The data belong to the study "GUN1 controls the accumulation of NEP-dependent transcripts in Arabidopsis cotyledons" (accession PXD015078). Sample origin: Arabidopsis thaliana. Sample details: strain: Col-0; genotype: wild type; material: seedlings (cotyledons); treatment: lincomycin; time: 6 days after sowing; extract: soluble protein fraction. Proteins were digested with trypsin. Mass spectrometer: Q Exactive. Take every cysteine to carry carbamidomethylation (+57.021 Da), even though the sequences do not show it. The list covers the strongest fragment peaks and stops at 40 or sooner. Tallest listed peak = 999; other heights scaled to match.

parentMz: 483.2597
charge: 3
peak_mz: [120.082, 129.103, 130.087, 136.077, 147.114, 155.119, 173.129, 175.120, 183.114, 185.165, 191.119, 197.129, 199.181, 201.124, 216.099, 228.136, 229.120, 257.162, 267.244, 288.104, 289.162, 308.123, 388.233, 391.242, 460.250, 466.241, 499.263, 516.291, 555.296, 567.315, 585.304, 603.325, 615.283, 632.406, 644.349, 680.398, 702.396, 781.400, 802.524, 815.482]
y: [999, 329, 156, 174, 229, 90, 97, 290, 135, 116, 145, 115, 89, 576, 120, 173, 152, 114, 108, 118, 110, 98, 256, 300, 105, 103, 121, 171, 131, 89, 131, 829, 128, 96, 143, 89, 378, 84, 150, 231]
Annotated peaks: y1 175.120; a2 201.124; int. SQ 216.099; int. QV 228.136; b2 229.120; y2 289.162; y3 388.233; y4-NH3 499.263; y4 516.291; y5 603.325; b6-H2O 615.283; y6 702.396; y7 815.482
Call: DLGM[+15.9949]TVLVSQVNR
Confidence: very strong
Competing matches: none in contention
Chemical formula: C60H106N18O21S | Monoisotopic mass: 1446.7501 Da | Intensity explained: 44% | Precursor neutral mass: 1446.757 Da | Residues the ladder does not order: D1-L2, G3-V6